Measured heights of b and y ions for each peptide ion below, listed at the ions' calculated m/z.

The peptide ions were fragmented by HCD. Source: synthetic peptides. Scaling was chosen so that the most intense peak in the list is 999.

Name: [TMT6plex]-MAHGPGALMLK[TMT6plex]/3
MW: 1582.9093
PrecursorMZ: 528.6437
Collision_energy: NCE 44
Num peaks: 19
285.16 430 b3²⁺
313.67 539 b4²⁺
361.21 310 b1
362.19 120 b5²⁺
376.28 569 y1
390.70 999 b6²⁺
426.22 350 b7²⁺
432.25 619 b2
482.77 30 b8²⁺
489.36 470 y2
569.31 260 b3
620.40 320 y3
626.33 290 b4
733.48 100 y4
780.40 20 b6
804.52 30 y5
851.44 20 b7
861.54 40 y6
958.60 10 y7

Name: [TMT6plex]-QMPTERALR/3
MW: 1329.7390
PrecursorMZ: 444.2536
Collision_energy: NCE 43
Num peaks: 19
175.12 440 y1
258.17 100 y4²⁺
288.20 60 y2
322.70 30 y5²⁺
358.23 999 b1
359.24 280 y3
373.22 10 y6²⁺
421.75 120 y7²⁺
486.76 110 b6²⁺
487.27 130 y8²⁺
489.27 430 b2
515.34 20 y4
522.28 20 b7²⁺
578.82 20 b8²⁺
687.37 40 b4
816.41 30 b5
842.48 50 y7
972.51 10 b6
973.52 20 y8

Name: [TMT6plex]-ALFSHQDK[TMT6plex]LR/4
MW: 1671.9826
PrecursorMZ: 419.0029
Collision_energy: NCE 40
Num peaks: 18
175.12 559 y1
288.20 70 y2
301.21 999 b1
323.23 220 y3²⁺
342.54 60 y6³⁺
380.75 130 y4²⁺
393.23 10 b5²⁺
414.29 909 b2
444.78 290 y5²⁺
513.31 130 y6²⁺
514.77 20 b7²⁺
556.82 100 y7²⁺
561.36 380 b3
645.46 20 y3
648.39 220 b4
686.90 20 y9²⁺
760.49 20 y4
888.55 30 y5

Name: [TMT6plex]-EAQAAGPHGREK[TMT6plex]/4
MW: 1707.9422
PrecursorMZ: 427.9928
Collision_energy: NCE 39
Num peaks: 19
285.84 100 y5³⁺
318.19 30 y6³⁺
331.21 240 y3²⁺
337.20 50 y7³⁺
359.21 669 b1
359.72 280 y4²⁺
376.28 240 y1
428.25 719 y5²⁺
430.25 999 b2
476.78 410 y6²⁺
505.29 759 y7²⁺
540.81 460 y8²⁺
558.31 969 b3
576.33 280 y9²⁺
629.35 410 b4
700.38 90 b5
718.44 40 y4
757.40 30 b6
854.46 80 b7

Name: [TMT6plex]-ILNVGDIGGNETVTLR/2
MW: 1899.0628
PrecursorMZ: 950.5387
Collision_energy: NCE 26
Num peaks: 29
175.12 260 y1
288.20 30 y2
343.25 549 b1
389.25 130 y3
456.34 340 b2
488.32 30 y4
570.38 280 b3
589.37 170 y5
669.45 390 b4
718.41 40 y6
726.47 70 b5
841.50 999 b6
889.47 70 y8
946.50 240 y9
954.58 190 b7
1011.60 60 b8
1059.58 989 y10
1068.63 30 b9
1174.61 60 y11
1182.67 50 b10
1231.63 519 y12
1311.71 100 b11
1330.70 180 y13
1412.76 40 b12
1444.74 300 y14
1511.83 70 b13
1557.82 400 y15
1612.87 40 b14
1725.96 50 b15

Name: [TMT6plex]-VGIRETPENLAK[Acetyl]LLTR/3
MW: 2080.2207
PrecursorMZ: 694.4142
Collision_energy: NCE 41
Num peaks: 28
175.12 939 y1
276.17 310 y2
328.23 360 b4²⁺
329.24 350 b1
386.26 430 b2
389.25 290 y3
392.75 200 b5²⁺
443.27 310 b6²⁺
499.34 480 b3
502.33 310 y4
556.32 340 b8²⁺
613.34 789 b9²⁺
669.88 709 b10²⁺
672.44 549 y5
705.40 969 b11²⁺
713.90 829 y12²⁺
743.48 929 y6
790.45 999 b12²⁺
847.00 190 b13²⁺
856.56 290 y7
877.00 150 y15²⁺
954.06 300 b15²⁺
970.60 729 y8
1099.65 200 y9
1196.70 789 y10
1297.75 150 y11
1409.80 220 b11
1426.79 430 y12

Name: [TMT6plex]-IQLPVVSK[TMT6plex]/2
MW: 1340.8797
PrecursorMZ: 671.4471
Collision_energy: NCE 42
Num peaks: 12
343.25 549 b1
376.28 340 y1
463.31 380 y2
471.31 999 b2
562.38 220 y3
584.40 240 b3
661.44 60 y4
758.50 430 y5
780.52 50 b5
871.58 60 y6
879.59 40 b6
999.64 30 y7

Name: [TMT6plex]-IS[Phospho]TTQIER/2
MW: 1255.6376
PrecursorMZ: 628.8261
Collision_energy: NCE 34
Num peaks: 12
175.12 999 y1
304.16 120 y2
343.25 370 b1
417.25 100 y3
510.25 50 b2
545.30 90 y4
646.35 120 y5
747.40 310 y6
840.41 70 b5
914.40 30 y7
953.49 60 b6
1082.53 80 b7

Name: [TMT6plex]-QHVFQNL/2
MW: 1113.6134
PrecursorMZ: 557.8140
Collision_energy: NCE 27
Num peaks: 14
132.10 30 y1
246.14 230 y2
358.23 60 b1
371.22 270 b4²⁺
374.20 160 y3
435.25 849 b5²⁺
492.27 999 b6²⁺
495.29 360 b2
521.27 120 y4
594.36 669 b3
620.34 10 y5
741.42 519 b4
757.40 20 y6
869.48 210 b5